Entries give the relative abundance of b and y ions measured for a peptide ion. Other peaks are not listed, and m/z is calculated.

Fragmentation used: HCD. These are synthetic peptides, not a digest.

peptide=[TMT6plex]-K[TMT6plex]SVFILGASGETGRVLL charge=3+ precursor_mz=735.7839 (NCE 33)
132.102 <2>(y1)  245.186 <4>(y2)  294.218 <4>(b1^2)  337.734 <7>(b2^2)  387.268 <26>(b3^2)
460.802 <65>(b4^2)  517.344 <100>(b5^2)  557.377 <2>(y5)  573.886 <74>(b6^2)  602.397 <54>(b7^2)
637.915 <39>(b8^2)  658.425 <15>(y6)  681.431 <15>(b9^2)  709.942 <4>(b10^2)  773.529 <2>(b3)
774.464 <11>(b11^2)  787.467 <4>(y7)  824.987 <2>(b12^2)  844.489 <20>(y8)  920.597 <7>(b4)
931.521 <26>(y9)  981.083 <4>(b15^2)  1002.558 <11>(y10)  1033.681 <4>(b5)  1059.579 <48>(y11)
1172.663 <22>(y12)  1285.747 <4>(y13)  1432.816 <4>(y14)

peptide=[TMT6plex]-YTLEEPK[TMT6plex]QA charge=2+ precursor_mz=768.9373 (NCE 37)
218.114 <2>(y2)  393.234 <47>(b1)  494.281 <28>(b2)  575.371 <8>(y3)  607.365 <19>(b3)
660.384 <23>(b7^2)  672.424 <100>(y4)  724.414 <17>(b8^2)  736.408 <45>(b4)  801.467 <21>(y5)
865.450 <63>(b5)  930.509 <21>(y6)  1043.593 <12>(y7)  1144.641 <17>(y8)

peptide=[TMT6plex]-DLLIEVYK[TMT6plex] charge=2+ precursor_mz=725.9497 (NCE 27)
345.197 <100>(b1)  376.276 <50>(y1)  458.281 <55>(b2)  539.339 <58>(y2)  571.365 <88>(b3)
638.407 <49>(y3)  684.449 <70>(b4)  767.450 <67>(y4)  813.492 <43>(b5)  880.534 <43>(y5)
912.560 <27>(b6)  993.618 <23>(y6)  1075.624 <10>(b7)  1106.702 <24>(y7)

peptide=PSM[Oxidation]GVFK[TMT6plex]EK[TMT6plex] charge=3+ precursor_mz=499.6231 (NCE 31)
185.092 <19>(b2)  332.127 <5>(b3)  376.276 <10>(y1)  389.149 <5>(b4)  431.792 <21>(y3^2)
488.217 <5>(b5)  496.775 <2>(b7^2)  505.318 <99>(y2)  554.860 <17>(y5^2)  561.297 <1>(b8^2)
583.371 <100>(y6^2)  656.889 <42>(y7^2)  700.405 <71>(y8^2)  1009.645 <3>(y4)

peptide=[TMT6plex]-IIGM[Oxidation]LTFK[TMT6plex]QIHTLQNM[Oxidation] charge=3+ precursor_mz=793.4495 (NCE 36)
166.053 <34>(y1)  280.096 <63>(y2)  343.254 <71>(b1)  408.155 <25>(y3)  456.338 <36>(b2)
513.360 <19>(b3)  521.239 <8>(y4)  622.286 <5>(y5)  660.395 <23>(b4)  689.930 <40>(b8^2)
752.911 <8>(y10^2)  753.960 <96>(b9^2)  759.345 <23>(y6)  773.479 <12>(b5)  810.502 <100>(b10^2)
874.527 <12>(b6)  879.031 <58>(b11^2)  929.555 <22>(b12^2)  986.097 <5>(b13^2)  1050.126 <11>(b14^2)

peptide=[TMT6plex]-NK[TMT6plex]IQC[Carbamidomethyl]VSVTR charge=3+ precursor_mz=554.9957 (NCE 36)
175.119 <87>(y1)  276.167 <7>(y2)  344.213 <13>(b1)  351.239 <41>(b2^2)  375.235 <3>(y3)
407.781 <41>(b3^2)  462.267 <19>(y4)  471.810 <58>(b4^2)  551.826 <52>(b5^2)  561.336 <15>(y5)
601.360 <43>(b6^2)  644.876 <100>(b7^2)  660.387 <17>(y9^2)  694.410 <25>(b8^2)  701.471 <6>(b2)
721.366 <34>(y6)  744.934 <40>(b9^2)  849.425 <33>(y7)  962.509 <21>(y8)

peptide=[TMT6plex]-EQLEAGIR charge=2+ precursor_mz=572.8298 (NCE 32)
175.119 <98>(y1)  288.203 <2>(y2)  345.224 <6>(y3)  359.213 <32>(b1)  416.262 <83>(y4)
487.271 <26>(b2)  545.304 <11>(y5)  600.355 <25>(b3)  658.388 <14>(y6)  729.398 <85>(b4)
786.447 <30>(y7)  800.435 <27>(b5)  857.457 <100>(b6)  970.541 <45>(b7)

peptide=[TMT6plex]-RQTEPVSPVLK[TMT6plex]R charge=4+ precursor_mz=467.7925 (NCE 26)
175.119 <15>(y1)  193.639 <2>(b1^2)  257.669 <3>(b2^2)  308.192 <3>(b3^2)  372.714 <46>(b4^2)
375.583 <12>(y8^3)  386.271 <2>(b1)  421.295 <3>(y5^2)  464.811 <13>(y6^2)  470.774 <5>(b6^2)
514.290 <19>(b7^2)  562.871 <100>(y8^2)  565.350 <36>(b11^3)  612.351 <13>(b9^2)  627.393 <4>(y9^2)
668.893 <3>(b10^2)  677.916 <6>(y10^2)